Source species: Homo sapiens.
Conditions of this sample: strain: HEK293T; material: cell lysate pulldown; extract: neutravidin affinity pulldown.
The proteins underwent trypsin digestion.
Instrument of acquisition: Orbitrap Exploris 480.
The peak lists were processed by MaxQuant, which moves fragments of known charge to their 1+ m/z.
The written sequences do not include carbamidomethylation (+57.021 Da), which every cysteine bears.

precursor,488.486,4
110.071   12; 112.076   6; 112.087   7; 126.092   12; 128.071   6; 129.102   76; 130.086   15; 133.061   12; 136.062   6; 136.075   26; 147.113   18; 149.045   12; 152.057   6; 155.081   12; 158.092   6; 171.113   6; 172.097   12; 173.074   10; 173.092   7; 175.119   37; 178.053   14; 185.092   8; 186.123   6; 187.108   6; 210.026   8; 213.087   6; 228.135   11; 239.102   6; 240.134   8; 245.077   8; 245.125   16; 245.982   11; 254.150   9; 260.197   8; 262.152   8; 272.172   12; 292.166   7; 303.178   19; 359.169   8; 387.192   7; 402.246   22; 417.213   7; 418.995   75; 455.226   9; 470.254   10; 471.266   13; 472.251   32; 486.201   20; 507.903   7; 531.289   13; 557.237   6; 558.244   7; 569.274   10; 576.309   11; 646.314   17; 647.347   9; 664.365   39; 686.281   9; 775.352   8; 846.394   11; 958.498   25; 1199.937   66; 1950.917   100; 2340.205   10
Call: M[Oxidation]VQE[Dehydrated]AEKYKAEDEVQR
Posterior probability: 0.70
Other possibilities: M[Oxidation]VQEAE[Dehydrated]KYKAEDEVQR 0.15
These differ only in where the modification sits.
From protein: Heat shock 70 kDa protein 1A (HSPA1A, P0DMV8)
Position in protein: 518-533
Observed mass: 1949.915 Da
Ion assignments for the first candidate: 1950.917 -> parent+, 175.119 -> y1+, 136.075 -> imm Y, 402.246 -> y3+, 486.201 -> b4+, 303.178 -> y2+, 646.314 -> y5+, 531.289 -> y4+, 846.394 -> y7+, 686.281 -> b6+, 775.352 -> y6+, 112.087 -> imm R-NH3, 158.092 -> y1-NH3+, 557.237 -> b5+